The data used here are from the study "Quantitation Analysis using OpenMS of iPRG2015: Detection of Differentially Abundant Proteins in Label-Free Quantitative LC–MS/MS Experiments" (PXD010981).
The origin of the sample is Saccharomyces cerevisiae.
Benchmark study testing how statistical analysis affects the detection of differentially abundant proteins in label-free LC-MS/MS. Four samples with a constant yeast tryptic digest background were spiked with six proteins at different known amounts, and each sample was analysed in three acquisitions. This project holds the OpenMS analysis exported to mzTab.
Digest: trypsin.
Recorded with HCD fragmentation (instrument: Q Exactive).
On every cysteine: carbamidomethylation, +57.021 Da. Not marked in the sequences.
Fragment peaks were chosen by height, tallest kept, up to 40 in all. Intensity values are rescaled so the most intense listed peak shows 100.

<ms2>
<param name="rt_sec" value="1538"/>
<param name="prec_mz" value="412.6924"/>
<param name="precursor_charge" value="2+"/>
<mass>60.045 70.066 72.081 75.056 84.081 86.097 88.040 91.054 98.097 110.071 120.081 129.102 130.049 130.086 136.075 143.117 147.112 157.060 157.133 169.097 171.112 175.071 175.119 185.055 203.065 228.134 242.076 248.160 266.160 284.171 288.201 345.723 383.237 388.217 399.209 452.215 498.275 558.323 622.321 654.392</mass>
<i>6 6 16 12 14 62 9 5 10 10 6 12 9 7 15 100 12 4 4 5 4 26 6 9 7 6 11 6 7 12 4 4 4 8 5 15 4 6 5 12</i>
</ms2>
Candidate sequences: {"DSGIGM(+15.99)TK": "99%"}
Modifications: oxidation on M6
Elemental formula: C32H57N9O14S
Mass error: -5.2 ppm
Matched intensity: 45%
Cleavages seen: 4 of 7
Peak identities:
* 147.112 = y1 +K
* 248.160 = y2 +T
* 452.215 = y4 +GM(+15.99)
* 622.321 = y6 +GI
* 203.065 = b2 +DS
* 129.102 = y1-H2O
* 130.086 = y1-NH3
* 388.217 = y4-CH4SO
* 558.323 = y6-CH4SO
* 185.055 = b2-H2O
* 242.076 = b3-H2O
* 88.040 = a1
* 175.071 = a2
* 228.134 = internal GIG
* 60.045 = immonium S
* 84.081 = immonium K-NH3
* 86.097 = immonium L/I